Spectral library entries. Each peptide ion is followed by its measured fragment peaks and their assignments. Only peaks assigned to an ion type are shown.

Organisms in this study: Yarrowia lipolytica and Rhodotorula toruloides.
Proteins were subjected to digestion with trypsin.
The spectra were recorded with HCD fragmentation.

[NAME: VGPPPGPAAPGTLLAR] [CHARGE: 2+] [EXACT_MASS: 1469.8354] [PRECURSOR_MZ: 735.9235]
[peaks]
127.087|1.2 = internal-GP-CO
155.082|1.7 = internal-GP
167.118|1.5 = internal-PP-CO
195.113|1.4 = internal-PP
252.135|1.5 = internal-GPP
254.150|4.1 = b3+
323.209|1.2 = a4+
349.189|1.1 = internal-GPPP
351.204|4.3 = b4+
505.279|2.5 = b6+
560.830|8.5 = y12++
609.357|49.1 = y13++
657.883|100.0 = y14++
686.395|8.4 = y15++
726.921|1.7 = parent-H2O++
727.450|7.4 = y7+
744.408|2.3 = b9+
798.488|1.9 = y8+
966.576|8.0 = y10+
1023.595|3.8 = y11+
1120.652|29.2 = y12+
1217.705|25.9 = y13+
END
Assignment confidence: confident, 99%

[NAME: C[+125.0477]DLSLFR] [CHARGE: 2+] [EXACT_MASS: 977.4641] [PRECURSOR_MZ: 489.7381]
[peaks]
120.080|20.1 = immonium F
175.118|22.7 = y1+
201.068|34.4 = a1+
316.094|17.9 = a2+
322.188|22.7 = y2+
344.091|83.9 = b2+
435.272|40.3 = y3+
522.303|87.1 = y4+
635.389|100.0 = y5+
750.415|38.4 = y6+
END
Assignment confidence: confident, 99%

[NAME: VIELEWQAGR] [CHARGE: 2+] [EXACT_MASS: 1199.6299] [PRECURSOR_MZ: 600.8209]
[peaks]
159.091|3.9 = immonium W
175.119|2.2 = y1+
185.165|67.1 = a2+
213.160|30.2 = b2+
215.139|4.9 = internal-IE-CO
225.123|1.7 = internal-IE-H2O
232.140|6.2 = y2+
243.134|8.9 = internal-IE
303.177|10.2 = y3+
314.208|1.2 = a3+
315.146|1.2 = internal-WQ
342.202|20.4 = b3+
354.167|1.8 = internal-ELE-H2O
356.218|2.2 = internal-IEL
372.177|2.4 = internal-ELE
413.228|1.5 = y4-H2O+
414.213|8.8 = y4-NH3+
427.292|1.4 = a4+
431.236|13.1 = y4+
455.287|3.7 = b4+
494.746|1.3 = y8++
551.290|1.6 = y9++
584.329|3.0 = b5+
617.315|38.2 = y5+
728.350|2.0 = y6-H2O+
746.357|39.3 = y6+
859.440|45.4 = y7+
970.472|8.8 = y8-H2O+
971.461|2.0 = y8-NH3+
988.481|100.0 = y8+
1101.564|5.5 = y9+
END
Assignment confidence: confident, 99%